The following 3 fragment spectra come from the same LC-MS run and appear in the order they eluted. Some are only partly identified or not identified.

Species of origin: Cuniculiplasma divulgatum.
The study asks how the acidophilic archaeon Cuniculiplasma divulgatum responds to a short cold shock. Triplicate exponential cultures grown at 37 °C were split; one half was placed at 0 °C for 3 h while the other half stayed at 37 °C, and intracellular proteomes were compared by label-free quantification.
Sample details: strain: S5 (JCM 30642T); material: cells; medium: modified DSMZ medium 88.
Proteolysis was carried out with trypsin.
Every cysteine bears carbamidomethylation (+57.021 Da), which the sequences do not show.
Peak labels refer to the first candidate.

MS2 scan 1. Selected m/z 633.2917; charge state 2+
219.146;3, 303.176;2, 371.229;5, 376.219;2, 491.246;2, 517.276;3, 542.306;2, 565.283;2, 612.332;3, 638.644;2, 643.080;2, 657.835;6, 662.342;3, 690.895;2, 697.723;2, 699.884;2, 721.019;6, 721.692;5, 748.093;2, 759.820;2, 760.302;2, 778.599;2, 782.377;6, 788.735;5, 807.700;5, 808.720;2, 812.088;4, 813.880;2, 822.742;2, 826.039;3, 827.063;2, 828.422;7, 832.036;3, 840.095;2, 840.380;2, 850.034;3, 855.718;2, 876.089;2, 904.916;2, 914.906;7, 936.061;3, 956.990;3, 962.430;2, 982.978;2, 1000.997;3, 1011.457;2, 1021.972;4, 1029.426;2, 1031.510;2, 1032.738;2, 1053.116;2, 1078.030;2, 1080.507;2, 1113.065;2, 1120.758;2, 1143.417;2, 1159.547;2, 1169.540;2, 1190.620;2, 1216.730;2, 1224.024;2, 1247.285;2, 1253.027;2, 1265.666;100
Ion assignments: no assignments
Suggested sequence: none found
Measured neutral mass: 1264.569 Da

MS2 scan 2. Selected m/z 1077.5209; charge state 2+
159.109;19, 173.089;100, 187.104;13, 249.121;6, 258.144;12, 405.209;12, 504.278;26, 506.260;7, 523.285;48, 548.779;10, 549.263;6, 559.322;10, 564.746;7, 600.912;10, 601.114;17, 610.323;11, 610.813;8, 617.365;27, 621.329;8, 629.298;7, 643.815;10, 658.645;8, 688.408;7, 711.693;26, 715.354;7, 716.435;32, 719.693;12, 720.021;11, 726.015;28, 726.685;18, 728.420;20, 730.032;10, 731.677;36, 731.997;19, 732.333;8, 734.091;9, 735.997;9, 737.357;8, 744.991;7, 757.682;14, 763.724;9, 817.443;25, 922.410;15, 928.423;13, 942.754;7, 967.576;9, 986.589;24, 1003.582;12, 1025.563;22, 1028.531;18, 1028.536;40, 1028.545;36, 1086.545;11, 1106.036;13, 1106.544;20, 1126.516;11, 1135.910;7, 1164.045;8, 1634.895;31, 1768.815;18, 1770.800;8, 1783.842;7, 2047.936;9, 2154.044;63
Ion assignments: 504.278 y(4)+ | 617.365 y(5)+ +I | 688.408 y(6)+ +A | 1028.536 y(9)+ +PEN | 1126.516 b(11)+ | 2154.044 prec+
Suggested sequence: GFSTGIGDYDIPENAISEIR
Estimated probability: 0.60
Measured neutral mass: 2153.027 Da

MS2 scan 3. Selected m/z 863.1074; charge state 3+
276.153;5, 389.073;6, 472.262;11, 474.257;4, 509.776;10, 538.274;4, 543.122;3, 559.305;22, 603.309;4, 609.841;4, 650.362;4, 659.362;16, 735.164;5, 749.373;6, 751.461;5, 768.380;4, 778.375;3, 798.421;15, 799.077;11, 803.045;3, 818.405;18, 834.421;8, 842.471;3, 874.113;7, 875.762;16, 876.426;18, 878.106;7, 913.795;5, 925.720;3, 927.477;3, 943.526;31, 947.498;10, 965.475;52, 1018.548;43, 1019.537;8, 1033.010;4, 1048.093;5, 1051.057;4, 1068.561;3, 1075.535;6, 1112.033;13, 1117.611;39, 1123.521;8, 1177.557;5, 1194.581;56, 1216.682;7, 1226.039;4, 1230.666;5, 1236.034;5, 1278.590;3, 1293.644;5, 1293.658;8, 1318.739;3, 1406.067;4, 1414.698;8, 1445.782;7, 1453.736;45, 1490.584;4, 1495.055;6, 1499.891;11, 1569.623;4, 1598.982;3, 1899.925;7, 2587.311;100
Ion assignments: 943.526 y(8)+ | 472.262 y(8)++ | 1230.666 y(11)+ +GVM | 1414.698 b(14)+ | 2587.311 prec+
Suggested sequence: AVDGCIIVVDSVEGVMPQTETVIR
Estimated probability: 0.50
Next best: HAYFLWTTEKASHLYGRFGFR, probability 0.15
Another sequence also explains some of the peaks.
Measured neutral mass: 2586.300 Da